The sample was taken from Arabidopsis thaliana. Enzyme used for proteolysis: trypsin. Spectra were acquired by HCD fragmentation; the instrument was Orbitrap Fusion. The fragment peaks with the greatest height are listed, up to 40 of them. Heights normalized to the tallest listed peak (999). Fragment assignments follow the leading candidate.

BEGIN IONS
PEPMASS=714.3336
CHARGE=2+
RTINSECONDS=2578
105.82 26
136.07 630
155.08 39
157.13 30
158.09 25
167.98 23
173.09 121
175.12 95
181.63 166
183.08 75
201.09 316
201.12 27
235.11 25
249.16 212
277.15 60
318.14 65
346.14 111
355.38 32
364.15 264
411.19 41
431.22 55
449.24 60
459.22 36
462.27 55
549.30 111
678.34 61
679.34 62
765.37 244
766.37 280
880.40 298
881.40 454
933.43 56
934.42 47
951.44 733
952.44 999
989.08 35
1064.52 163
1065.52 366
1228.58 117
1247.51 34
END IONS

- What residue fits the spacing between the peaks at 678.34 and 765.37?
  The interval measures 87.03 and matches serine (S), residue mass 87.03.

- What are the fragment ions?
  y1+ +R at 175.12, y4+ +SSI at 462.27, y5+ +S at 549.30, y6+ +E at 678.34, y7+ +S at 765.37, y8+ +D at 880.40, y9+ +A at 951.44, y10+ +I at 1064.52, b2+ +EA at 201.09, b3+ +Y at 364.15, y9-H2O+ at 933.43, b2-H2O+ at 183.08, b3-H2O+ at 346.14, b4-H2O+ at 459.22, a2+ at 173.09, AY internal at 235.11, YI-CO internal at 249.16, YI internal at 277.15, Y immonium at 136.07

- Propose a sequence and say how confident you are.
  * EAYIADSESSSIR | 99%

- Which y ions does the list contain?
  y1, y4, y5, y6, y7, y8, y9 and y10.

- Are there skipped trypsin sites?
  No, none.

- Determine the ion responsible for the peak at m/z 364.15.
  The annotation at m/z 364.15 is b3+, which stands for the first 3 residues (EAY), charge 1+.